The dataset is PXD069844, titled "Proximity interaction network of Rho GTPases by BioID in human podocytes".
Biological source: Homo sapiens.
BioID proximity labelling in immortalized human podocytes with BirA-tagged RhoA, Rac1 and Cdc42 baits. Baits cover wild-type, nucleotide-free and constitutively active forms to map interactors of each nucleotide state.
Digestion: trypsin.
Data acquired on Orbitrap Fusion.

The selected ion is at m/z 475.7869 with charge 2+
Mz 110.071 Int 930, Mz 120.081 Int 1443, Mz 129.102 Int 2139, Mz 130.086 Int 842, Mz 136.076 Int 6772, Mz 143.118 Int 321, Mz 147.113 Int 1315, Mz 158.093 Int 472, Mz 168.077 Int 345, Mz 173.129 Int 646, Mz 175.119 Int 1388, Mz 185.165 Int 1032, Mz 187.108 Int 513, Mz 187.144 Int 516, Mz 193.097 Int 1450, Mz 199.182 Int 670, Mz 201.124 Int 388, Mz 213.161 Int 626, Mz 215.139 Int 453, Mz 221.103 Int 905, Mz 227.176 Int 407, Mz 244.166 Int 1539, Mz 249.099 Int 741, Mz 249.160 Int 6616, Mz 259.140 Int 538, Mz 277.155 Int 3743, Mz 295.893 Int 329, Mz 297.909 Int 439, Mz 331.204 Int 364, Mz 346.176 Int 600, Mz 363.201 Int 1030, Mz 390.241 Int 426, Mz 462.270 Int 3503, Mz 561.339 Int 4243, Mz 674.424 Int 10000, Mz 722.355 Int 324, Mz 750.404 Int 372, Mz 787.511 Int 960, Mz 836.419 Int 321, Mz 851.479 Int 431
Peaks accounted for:
136.076	Y immonium
158.093	y1-NH3
175.119	y1
185.165	LV-CO internal
187.108	VS internal
199.182	LL-CO internal
213.161	LV internal
227.176	LL internal
249.160	a2
259.140	y2-NH3
277.155	b2
346.176	y3-NH3
363.201	y3
390.241	b3
462.270	y4
561.339	y5
674.424	y6
787.511	y7
What it could be:
1) YLLVVSTR, probability 99%
Mods: none
Molecular formula: C44H75N11O12
Calculated mass: 949.5597 Da
Matched intensity: 72%
Backbone bonds with an ion: 6 of 7
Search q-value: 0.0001
Measured neutral mass: 949.559 Da
Stretches of unproven order: S6-T7